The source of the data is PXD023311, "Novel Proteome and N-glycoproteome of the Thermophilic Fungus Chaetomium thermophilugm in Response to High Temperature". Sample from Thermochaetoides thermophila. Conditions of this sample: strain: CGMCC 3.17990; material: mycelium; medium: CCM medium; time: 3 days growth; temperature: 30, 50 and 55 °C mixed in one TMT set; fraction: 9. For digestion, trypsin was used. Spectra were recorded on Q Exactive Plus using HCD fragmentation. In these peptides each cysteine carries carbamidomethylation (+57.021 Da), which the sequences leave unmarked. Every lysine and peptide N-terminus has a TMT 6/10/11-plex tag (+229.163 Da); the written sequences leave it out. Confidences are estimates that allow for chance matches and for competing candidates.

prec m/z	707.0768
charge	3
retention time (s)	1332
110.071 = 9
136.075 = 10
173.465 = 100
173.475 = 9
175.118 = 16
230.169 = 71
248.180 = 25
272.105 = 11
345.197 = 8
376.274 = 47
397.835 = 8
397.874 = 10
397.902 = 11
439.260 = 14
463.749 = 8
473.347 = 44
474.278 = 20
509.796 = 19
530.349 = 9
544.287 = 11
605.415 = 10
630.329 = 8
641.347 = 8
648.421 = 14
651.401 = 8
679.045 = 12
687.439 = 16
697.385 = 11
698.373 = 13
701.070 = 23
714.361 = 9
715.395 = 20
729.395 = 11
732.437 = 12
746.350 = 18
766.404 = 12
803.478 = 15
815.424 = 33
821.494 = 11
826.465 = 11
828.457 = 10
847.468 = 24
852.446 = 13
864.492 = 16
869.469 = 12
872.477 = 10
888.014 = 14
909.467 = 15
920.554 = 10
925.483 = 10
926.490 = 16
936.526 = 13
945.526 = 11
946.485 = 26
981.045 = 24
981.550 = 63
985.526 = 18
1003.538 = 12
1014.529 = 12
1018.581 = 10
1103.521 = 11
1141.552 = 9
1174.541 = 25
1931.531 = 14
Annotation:
intact tag: 230.169
b1: 345.197
y1: 376.274
y4²⁺: 473.347
b4: 544.287
y8²⁺: 687.439
parent-H2O³⁺: 701.070
b6: 746.350
b11²⁺: 766.404
b13²⁺: 872.477
y13²⁺: 888.014
b10: 1174.541
Top candidate: DGAASDAELDKLVK (confidence 90%)
PTMs: only the fixed ones
Monoisotopic mass: 2118.2141 Da
Share of listed intensity explained: 26%
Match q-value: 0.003
Neutral mass: 2118.209 Da
Residues the ladder does not order: G2-A4, S5-D6, A7-D10, L12-V13